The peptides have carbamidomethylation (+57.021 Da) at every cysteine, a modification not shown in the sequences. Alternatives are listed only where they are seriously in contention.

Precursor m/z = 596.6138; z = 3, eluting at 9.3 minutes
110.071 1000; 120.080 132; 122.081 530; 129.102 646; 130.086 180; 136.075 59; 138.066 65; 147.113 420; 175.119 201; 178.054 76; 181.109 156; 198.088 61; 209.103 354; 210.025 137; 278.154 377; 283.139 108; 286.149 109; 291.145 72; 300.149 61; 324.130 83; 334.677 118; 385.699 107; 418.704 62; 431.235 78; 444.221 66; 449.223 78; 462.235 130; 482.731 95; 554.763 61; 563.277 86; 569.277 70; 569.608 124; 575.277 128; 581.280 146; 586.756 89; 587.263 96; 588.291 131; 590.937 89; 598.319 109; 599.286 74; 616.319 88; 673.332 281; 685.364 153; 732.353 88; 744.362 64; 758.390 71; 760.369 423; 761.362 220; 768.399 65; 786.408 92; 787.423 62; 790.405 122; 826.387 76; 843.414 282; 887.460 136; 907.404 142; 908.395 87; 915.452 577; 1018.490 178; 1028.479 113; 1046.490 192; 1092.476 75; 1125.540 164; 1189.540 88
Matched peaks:
175.119 → y1+
431.235 → y3+
616.319 → y5+
673.332 → y6+
760.369 → y7+
907.404 → y8+
1092.476 → y10+
1189.540 → y11+
209.103 → b2+
324.130 → b3+
599.286 → b5+
300.149 → b5++
1028.479 → b9+
586.756 → b11++
286.149 → y2-NH3+
1125.540 → y11-CH4SO+
581.280 → b5-H2O+
291.145 → b5-H2O++
181.109 → a2+
575.277 → prec-CH4SO+++
590.937 → prec-NH3+++
283.139 → internal PGQ
462.235 → internal ADKF
110.071 → immonium H
120.080 → immonium F
587.263 → b11++ isotope
Plausible peptides:
#1 HADKFPGQM[Oxidation]SGGQQQR: 99%
Modifications: oxidation on M9
Elemental formula: C73H114N26O25S
Explained intensity: 42%
Neutral mass: 1786.820 Da

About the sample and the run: The peptides result from digestion with trypsin. Acquired on Orbitrap Exploris 480 with HCD.